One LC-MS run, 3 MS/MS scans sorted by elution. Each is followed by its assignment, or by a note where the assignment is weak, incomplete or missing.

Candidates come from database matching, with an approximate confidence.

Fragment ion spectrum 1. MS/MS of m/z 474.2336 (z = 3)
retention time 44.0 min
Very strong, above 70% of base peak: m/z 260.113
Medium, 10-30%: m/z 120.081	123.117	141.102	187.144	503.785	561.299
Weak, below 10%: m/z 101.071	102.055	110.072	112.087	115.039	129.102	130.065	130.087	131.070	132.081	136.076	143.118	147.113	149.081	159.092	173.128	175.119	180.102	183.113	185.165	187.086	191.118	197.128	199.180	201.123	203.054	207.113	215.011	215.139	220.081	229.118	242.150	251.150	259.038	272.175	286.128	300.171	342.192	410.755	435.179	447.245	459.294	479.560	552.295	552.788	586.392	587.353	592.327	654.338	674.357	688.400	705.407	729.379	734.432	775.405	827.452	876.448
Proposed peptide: unknown

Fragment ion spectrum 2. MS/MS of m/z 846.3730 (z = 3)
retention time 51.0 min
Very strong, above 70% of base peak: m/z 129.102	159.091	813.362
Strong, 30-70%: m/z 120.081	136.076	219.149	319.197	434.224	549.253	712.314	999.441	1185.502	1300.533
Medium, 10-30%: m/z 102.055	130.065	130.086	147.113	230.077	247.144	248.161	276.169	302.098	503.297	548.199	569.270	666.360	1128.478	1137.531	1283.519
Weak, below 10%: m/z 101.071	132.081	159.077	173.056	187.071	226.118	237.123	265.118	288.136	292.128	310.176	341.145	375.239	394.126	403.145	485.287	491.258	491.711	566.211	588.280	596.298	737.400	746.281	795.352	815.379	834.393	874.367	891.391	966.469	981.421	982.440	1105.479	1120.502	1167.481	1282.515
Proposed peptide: unknown
Several fragments fit a peptide of similar m/z: VFKQYANDNGVDGEWTYDDATK, charge 3, m/z 846.05; its peaks: y1 147.11, b2 247.14, y2 248.16, y3 319.20, b3 375.24, y4 434.22, b4 503.30, y5 549.25, b5 666.36, y6 712.31, b6 737.40, y7 813.36, b8 966.47, y8 999.44, y9 1128.48, b10 1137.53, y10 1185.50, y11 1300.53

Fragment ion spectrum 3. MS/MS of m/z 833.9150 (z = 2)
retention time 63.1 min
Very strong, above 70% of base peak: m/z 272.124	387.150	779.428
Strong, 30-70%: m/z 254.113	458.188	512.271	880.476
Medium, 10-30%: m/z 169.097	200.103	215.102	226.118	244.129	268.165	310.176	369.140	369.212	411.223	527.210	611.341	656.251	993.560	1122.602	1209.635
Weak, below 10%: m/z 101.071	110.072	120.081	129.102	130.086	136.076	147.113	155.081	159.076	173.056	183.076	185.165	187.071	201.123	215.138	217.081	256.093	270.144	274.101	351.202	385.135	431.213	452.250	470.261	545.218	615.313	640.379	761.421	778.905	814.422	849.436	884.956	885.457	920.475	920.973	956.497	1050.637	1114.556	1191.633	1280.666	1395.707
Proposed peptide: unidentified

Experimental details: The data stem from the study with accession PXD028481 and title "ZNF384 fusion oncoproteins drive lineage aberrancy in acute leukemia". The sample comes from Homo sapiens. The sample was digested using trypsin. The spectra come from Q Exactive, and fragmentation was by HCD.